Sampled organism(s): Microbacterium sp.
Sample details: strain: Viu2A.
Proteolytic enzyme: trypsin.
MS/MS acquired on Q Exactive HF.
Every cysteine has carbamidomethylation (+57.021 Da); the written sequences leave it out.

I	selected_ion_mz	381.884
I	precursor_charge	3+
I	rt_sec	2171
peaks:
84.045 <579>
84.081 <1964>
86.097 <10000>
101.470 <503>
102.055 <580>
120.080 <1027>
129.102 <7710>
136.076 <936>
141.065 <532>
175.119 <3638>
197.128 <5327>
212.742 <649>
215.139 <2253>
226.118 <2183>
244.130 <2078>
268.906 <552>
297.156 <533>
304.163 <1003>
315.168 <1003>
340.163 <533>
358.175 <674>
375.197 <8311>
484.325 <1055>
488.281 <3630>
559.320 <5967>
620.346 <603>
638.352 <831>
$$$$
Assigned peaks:
m/z 175.119: y1+
m/z 304.163: y2+
m/z 375.197: y3+
m/z 488.281: y4+
m/z 559.320: y5+
m/z 358.175: y3-NH3+
m/z 638.352: b6-H2O+
m/z 102.055: a1+
m/z 215.139: a2+
m/z 244.130: DK internal
m/z 315.168: DKA internal
m/z 84.045: E-H2O immonium
m/z 84.081: K-NH3 immonium
m/z 86.097: L/I immonium
ID: ELVDKAIAER
Match confidence: near certain
Modifications: none
Formula: C49H86N14O17
Monoisotopic mass: 1142.6295 Da
Intensity explained: 66%
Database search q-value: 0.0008
Observed mass: 1142.630 Da
Residues whose order the peaks leave open: E1-K5